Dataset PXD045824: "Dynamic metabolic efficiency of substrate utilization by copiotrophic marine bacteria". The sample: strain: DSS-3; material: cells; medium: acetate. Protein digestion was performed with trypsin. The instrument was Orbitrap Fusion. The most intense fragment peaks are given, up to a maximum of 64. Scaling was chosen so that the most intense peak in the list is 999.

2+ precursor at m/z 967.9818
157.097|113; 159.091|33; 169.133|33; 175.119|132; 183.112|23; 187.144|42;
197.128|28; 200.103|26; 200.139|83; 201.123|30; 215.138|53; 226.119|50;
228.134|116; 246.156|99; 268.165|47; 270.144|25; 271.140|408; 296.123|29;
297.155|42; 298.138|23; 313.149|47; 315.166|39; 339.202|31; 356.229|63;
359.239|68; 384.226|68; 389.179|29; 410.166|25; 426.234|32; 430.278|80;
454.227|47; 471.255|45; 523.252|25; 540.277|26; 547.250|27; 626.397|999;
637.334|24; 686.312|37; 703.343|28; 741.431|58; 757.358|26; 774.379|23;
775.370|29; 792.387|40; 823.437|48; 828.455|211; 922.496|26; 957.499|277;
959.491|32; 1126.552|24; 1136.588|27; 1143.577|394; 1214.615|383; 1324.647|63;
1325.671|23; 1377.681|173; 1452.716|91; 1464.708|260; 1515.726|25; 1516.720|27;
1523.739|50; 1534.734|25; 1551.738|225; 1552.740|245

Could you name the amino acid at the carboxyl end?
Arginine, symbol R.

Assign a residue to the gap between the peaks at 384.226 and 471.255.
Taking the difference yields 87.029, in agreement with serine (S), residue mass 87.032.

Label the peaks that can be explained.
157.097	b2
159.091	imm W
169.133	int PV-CO
175.119	y1
183.112	int LS-H2O
197.128	int PV
200.139	int NL-CO
201.123	int LS
228.134	int NL
246.156	y2
268.165	int PVA
271.140	b3
297.155	int NLS-H2O
315.166	int NLS
356.229	a4
359.239	y3
384.226	b4
430.278	y4
454.227	b5-NH3
471.255	b5
540.277	b6-H2O
626.397	y6
703.343	b7-H2O
741.431	y7
774.379	b8-H2O
792.387	b8
828.455	y8
957.499	y9
1126.552	y10-NH3
1143.577	y10
1214.615	y11
1377.681	y12
1464.708	y13
1551.738	y14
1552.740	y14 isotope

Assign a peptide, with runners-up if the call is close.
GVNLSSYAWESDPVALAR (near certain, 99%)

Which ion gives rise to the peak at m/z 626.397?
That peak, m/z 626.397, is y6: the last 6 residues (PVALAR), charge 1+.